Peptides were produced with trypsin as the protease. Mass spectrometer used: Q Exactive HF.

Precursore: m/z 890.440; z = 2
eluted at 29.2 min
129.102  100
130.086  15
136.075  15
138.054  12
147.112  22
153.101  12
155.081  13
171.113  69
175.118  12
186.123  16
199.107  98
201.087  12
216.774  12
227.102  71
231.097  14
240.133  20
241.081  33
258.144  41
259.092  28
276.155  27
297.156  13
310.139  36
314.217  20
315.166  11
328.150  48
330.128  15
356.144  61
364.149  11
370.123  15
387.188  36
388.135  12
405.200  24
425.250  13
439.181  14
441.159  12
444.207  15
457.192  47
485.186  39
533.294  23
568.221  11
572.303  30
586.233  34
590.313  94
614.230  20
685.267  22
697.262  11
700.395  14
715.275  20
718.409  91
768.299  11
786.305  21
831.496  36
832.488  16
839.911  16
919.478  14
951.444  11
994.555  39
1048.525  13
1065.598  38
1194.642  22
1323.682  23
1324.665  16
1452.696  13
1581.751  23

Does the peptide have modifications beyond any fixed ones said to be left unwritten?
None.

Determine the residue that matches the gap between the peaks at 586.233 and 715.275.
The difference is 129.042, which corresponds to glutamate (E), residue mass 129.043.

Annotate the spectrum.
147.11: y(1) +K, 276.16: y(2) +E, 405.20: y(3) +E, 533.29: y(4) +K, 590.31: y(5) +G, 718.41: y(6) +K, 831.50: y(7) +I, 994.56: y(8) +Y, 1065.60: y(9) +A, 1194.64: y(10) +E, 1323.68: y(11) +E, 1581.75: y(13) +EE, 839.91: y(14)++ +P, 199.11: b(2) +TP, 328.15: b(3) +E, 457.19: b(4) +E, 586.23: b(5) +E, 715.28: b(6) +E, 786.31: b(7) +A, 129.10: y(1)-H2O, 130.09: y(1)-NH3, 258.14: y(2)-H2O, 387.19: y(3)-H2O, 572.30: y(5)-H2O, 700.40: y(6)-H2O, 310.14: b(3)-H2O, 439.18: b(4)-H2O, 568.22: b(5)-H2O, 697.26: b(6)-H2O, 768.30: b(7)-H2O, 171.11: a(2), 186.12: internal KG, 201.09: internal EA, 227.10: internal PE, 231.10: internal EE-CO, 241.08: internal EE-H2O, 259.09: internal EE, 297.16: internal GKE-H2O, 314.22: internal KGK, 315.17: internal GKE, 330.13: internal EEA, 356.14: internal PEE, 364.15: internal EAY, 370.12: internal EEE-H2O, 388.14: internal EEE, 444.21: internal GKEE, 485.19: internal PEEE, 614.23: internal PEEEE, 685.27: internal PEEEEA, 136.08: immonium Y

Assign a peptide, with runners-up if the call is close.
1) TPEEEEAYIKGKEEK, secure

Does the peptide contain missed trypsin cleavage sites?
Number missed: 2, directly after K10 and K12.